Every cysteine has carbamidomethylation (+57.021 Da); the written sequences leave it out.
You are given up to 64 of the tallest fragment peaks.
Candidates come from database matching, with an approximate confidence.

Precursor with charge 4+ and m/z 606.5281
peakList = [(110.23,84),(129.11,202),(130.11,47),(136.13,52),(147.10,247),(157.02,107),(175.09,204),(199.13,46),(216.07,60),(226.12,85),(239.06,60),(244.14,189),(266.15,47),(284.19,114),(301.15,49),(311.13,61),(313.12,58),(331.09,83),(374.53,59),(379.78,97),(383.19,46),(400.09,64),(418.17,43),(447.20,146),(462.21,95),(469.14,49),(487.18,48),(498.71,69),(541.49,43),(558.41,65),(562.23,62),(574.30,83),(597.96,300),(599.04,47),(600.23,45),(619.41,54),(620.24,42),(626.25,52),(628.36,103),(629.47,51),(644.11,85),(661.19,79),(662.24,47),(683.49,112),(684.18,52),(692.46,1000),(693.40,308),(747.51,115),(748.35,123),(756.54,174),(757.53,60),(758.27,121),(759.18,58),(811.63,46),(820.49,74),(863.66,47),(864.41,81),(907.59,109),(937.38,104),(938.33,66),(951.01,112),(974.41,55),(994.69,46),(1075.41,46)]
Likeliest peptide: SSSSSSSSSQQPGRPSMPVDYHK 0.99
Mods: none | Molecular formula: C98H155N31O39S | Precursor mass error: +0.6 ppm | Matched intensity: 64% | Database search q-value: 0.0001 | Residues the ladder does not order: R14-M17
Fragment annotation:
y12^2 692.46
b13^2 597.96
y1 147.10
b2 175.09
y1-18 129.11
b3-18 244.14
y13^2 756.54
y3 447.20
y6 758.27
y13-18^2 747.51
y2 284.19
y12-18^2 683.49
y17^2 951.01
y16^2 907.59
b2-18 157.02
y6^2 379.78
y12^3 462.21
y11^2 644.11
imm(H) 110.23
b4-18 331.09
y15^2 864.41
y5 661.19
y14^2 820.49
y4 562.23
y6+i 759.18
imm(Y) 136.13
y2-18 266.15
y18^2 994.69
b5-18 418.17

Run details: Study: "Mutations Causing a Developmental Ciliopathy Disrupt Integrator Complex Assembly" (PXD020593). The study covers Drosophila melanogaster and Homo sapiens. Sample conditions: strain: S2. Proteins were digested with trypsin. The peptides were measured on Orbitrap Fusion. Low-resolution MS/MS; allow 0.5 m/z on fragment masses.